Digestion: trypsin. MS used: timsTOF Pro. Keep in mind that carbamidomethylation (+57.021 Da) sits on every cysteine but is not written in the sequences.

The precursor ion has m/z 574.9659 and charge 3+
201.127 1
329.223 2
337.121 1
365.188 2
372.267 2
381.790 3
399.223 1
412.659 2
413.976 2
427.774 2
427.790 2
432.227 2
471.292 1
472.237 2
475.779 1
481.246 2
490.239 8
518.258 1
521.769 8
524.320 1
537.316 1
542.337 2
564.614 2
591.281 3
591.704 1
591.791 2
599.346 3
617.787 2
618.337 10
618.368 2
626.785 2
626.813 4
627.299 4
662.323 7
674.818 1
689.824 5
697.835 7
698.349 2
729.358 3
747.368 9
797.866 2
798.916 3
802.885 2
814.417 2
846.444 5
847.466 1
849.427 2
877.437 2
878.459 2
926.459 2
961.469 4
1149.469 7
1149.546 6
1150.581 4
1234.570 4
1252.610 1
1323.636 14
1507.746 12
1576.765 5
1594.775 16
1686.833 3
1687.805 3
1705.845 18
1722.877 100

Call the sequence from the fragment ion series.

Neutral precursor mass: 1721.876 Da, from m/z 574.9659 at charge 3+.

Starting from water plus a proton (19.018), the y series reads from the C-terminus:
y 490.239: +471.221 = a gap, not read here
y 618.337: +128.098 = K
y 747.368: +129.031 = E
y 846.444: +99.076 = V
y 961.469: +115.025 = D
y 1252.610: +291.141 = a gap that could be K + Y, or Q + Y
y 1323.636: +71.026 = A
y 1507.746: +184.110 = a gap that could be A + L/I
y 1594.775: +87.029 = S
Remainder from the last y ion to MH+: 128.11 = K

b series | from N-terminus | start H+ (1.007):
b 329.223: +328.216 = a gap, not read here
b 471.292: +142.069 = possibly A + A
b 542.337: +71.045 = A
b 599.346: +57.009 = G
b 877.437: +278.091 = a gap that could be D + Y, or F + M, or M + M(+15.99)

From b 329.223, y 1507.746 and the neutral mass: 113.08 = L/I
From b 329.223, y 1323.636 and the neutral mass: 71.03 = A
From b 599.346, y 961.469 and the neutral mass: 163.08 = Y

Reading, N- to C-terminus: KSLAAAGYDVEK(471.221 Da) (unresolved stretches are given as masses). Any L could be I.

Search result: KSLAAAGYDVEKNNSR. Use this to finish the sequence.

The gap of 471.221 is NNSR, calculated 471.219.
The peptide's calculated mass is 1721.870 Da.

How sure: high, 99%
Labelled peaks:
- 1722.877: p
- 1594.775: y15
- 1323.636: y12
- 1507.746: y14
- 618.337: y5
- 747.368: y6
- 490.239: y4
- 662.323: y12^2+
- 697.835: y13^2+
- 846.444: y7
- 1576.765: y15-H2O
- 1234.570: y11-H2O
- 961.469: y8
- 591.281: y10^2+
- 729.358: y6-H2O
- 599.346: b7
- 481.246: y8^2+
- 877.437: b9
- 472.237: y8-H2O^2+
- 617.787: y11-H2O^2+
- 329.223: b3
- 365.188: y6-H2O^2+
- 542.337: b6
- 471.292: b5
- 1252.610: y11
- 524.320: b6-H2O